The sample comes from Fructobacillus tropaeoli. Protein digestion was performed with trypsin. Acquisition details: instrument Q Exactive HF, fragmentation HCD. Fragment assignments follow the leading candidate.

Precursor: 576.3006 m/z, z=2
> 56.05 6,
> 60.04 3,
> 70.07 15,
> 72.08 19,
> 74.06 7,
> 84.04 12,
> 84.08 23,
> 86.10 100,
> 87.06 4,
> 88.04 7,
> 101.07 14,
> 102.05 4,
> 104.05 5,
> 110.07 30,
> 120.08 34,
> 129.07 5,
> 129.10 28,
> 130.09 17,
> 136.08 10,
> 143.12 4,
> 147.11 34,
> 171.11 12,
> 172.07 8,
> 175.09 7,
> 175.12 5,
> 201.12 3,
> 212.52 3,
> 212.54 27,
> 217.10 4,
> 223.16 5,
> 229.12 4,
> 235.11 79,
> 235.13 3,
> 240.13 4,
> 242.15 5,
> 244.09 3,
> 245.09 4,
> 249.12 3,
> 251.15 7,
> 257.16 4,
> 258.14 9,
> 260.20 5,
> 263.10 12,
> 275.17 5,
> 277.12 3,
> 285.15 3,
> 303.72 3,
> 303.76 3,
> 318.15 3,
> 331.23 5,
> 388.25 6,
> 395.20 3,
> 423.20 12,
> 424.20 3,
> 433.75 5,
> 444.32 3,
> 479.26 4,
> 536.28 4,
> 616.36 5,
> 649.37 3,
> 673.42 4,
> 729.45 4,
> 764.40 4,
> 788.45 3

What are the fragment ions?
| m/z | ion |
|---|---|
| 147.11 | y_1+ +K |
| 260.20 | y_2+ +I |
| 331.23 | y_3+ +A |
| 444.32 | y_4+ +L |
| 673.42 | y_6+ +TQ |
| 788.45 | y_7+ +D |
| 263.10 | b_2+ +DF |
| 129.10 | y_1-H2O+ |
| 130.09 | y_1-NH3+ |
| 245.09 | b_2-H2O+ |
| 88.04 | a_1+ |
| 235.11 | a_2+ |
| 242.15 | int. QL |
| 249.12 | int. FT |
| 74.06 | imm(T) |
| 84.04 | imm(Q-NH3) |
| 84.08 | imm(K-NH3) |
| 86.10 | imm(L/I) |
| 101.07 | imm(Q) |
| 120.08 | imm(F) |

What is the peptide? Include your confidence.
* DFTDTQLAIK (confident, 99%)

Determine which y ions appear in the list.
y1, y2, y3, y4, y6 and y7.

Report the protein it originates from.
Thiamine diphosphokinase (thiN, A0A3F3H830), residues 77 to 86.